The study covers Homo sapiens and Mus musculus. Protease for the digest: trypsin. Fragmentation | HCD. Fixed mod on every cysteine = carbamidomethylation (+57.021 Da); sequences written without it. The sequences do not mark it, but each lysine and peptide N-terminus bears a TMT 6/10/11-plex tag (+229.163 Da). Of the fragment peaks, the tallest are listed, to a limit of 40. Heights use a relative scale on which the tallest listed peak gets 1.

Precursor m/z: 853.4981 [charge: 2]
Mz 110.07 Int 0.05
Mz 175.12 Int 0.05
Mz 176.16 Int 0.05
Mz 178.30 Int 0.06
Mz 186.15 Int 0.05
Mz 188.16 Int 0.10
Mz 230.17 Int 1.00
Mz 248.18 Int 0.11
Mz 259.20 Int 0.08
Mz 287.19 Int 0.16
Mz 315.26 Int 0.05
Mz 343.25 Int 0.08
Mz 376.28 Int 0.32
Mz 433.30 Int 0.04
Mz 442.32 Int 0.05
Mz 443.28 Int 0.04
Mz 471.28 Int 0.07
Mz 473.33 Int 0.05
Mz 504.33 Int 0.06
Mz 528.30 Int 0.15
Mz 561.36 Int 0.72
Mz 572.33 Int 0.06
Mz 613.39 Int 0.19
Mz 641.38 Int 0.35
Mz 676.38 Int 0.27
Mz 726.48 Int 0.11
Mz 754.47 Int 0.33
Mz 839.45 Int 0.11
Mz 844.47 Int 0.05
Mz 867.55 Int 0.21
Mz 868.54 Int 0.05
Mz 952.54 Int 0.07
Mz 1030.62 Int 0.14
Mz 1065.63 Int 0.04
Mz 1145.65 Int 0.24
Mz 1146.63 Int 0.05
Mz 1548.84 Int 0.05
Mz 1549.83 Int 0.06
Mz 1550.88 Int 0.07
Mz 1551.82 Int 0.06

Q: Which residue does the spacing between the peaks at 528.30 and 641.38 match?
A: Peak-to-peak difference 113.08; matches leucine or isoleucine (L/I), residue mass 113.08.

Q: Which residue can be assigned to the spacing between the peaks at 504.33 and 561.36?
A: Delta = 57.03; match: glycine (G) (residue mass 57.02).

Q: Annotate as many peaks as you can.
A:
| m/z | ion |
|---|---|
| 376.28 | y1+ |
| 504.33 | y2+ |
| 561.36 | y3+ |
| 676.38 | y4+ |
| 839.45 | y5+ |
| 952.54 | y6+ |
| 1065.63 | y7+ |
| 287.19 | b1+ |
| 471.28 | b3+ |
| 528.30 | b4+ |
| 641.38 | b5+ |
| 754.47 | b6+ |
| 867.55 | b7+ |
| 1030.62 | b8+ |
| 1145.65 | b9+ |
| 259.20 | a1+ |
| 443.28 | a3+ |
| 613.39 | a5+ |
| 726.48 | a6+ |
| 230.17 | cleaved tag |

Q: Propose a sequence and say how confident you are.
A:
1. GPSGLLLYN[Deamidated]GQK [0.99]

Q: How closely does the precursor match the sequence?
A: The error is 0.0 ppm, given a calculated m/z of 853.4981.

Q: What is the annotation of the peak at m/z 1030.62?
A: Ion b8+ is the peak at m/z 1030.62: the first 8 residues (GPSGLLLY), charge 1+.

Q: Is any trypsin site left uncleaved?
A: No missed cleavages.

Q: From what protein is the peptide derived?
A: Agrin (AGRN, O00468, Homo sapiens), residues 1672 to 1683; it is shared, with other genes numbering 1.